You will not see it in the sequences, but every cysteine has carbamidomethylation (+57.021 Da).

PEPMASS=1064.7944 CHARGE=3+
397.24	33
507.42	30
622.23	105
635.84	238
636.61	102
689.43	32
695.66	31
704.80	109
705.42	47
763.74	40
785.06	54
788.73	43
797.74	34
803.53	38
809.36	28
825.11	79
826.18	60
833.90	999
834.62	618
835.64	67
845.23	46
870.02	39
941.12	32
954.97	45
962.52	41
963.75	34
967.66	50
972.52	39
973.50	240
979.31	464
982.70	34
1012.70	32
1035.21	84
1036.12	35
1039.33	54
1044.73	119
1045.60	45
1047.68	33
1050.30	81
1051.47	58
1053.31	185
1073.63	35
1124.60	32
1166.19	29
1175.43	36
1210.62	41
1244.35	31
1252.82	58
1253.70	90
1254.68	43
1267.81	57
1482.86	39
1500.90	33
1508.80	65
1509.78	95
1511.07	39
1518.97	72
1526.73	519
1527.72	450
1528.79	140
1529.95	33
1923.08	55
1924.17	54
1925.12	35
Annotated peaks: -
Suggested sequence: no confident match

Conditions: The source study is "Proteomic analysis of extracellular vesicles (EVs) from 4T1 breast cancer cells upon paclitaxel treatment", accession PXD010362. The specimen is from Mus musculus. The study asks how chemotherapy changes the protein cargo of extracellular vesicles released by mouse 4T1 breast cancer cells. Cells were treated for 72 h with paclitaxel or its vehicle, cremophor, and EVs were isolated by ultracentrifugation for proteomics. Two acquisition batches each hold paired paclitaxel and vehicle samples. Sample conditions: strain: 4T1; material: extracellular vesicles; treatment: vehicle (cremophor); time: 72 h; medium: EV-depleted medium with 5% FBS. MS used: LTQ Orbitrap Elite. Fragments were measured at unit resolution, so match them within 0.5 m/z.